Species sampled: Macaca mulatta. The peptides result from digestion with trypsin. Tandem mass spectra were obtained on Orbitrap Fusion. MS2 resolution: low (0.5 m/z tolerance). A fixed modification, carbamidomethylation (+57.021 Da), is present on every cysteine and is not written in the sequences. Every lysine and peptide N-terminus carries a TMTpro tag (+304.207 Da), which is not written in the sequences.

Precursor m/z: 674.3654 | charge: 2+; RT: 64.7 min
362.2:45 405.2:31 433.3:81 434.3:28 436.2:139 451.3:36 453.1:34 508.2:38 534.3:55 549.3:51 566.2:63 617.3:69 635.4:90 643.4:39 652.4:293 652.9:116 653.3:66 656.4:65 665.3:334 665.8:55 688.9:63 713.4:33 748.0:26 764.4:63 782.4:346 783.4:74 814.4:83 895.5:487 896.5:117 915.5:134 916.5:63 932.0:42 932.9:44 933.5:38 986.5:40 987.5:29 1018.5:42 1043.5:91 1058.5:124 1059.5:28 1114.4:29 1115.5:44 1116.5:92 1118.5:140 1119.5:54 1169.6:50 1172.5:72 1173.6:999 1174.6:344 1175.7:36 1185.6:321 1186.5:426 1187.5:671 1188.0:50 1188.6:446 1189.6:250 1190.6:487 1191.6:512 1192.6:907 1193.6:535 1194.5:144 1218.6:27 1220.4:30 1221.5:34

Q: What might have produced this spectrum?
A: GATTFIYDR (99%)

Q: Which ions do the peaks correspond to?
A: b1 (362.2), a2 (405.2), b2 (433.3), b2 iso1 (434.3), y3-17 (436.2), y3 (453.1), b3 (534.3), y4-17 (549.3), y4 (566.2), b4-18 (617.3), b4 (635.4), precursor-18^2+ (665.3), y5 (713.4), b5-18 (764.4), b5 (782.4), b5 iso1 (783.4), y6 (814.4), b6 (895.5), b6 iso1 (896.5), y7 (915.5), y7 iso1 (916.5), y8 (986.5), y8 iso1 (987.5), b7 (1058.5), b7 iso1 (1059.5), b8 (1173.6), b8 iso1 (1174.6)

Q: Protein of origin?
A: Lipase I (LIPI, A0A1D5QVU5), residues 116 to 124.

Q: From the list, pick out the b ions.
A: b1, b2, b3, b4, b5, b6, b7 and b8.

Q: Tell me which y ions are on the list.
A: y3, y4, y5, y6, y7 and y8.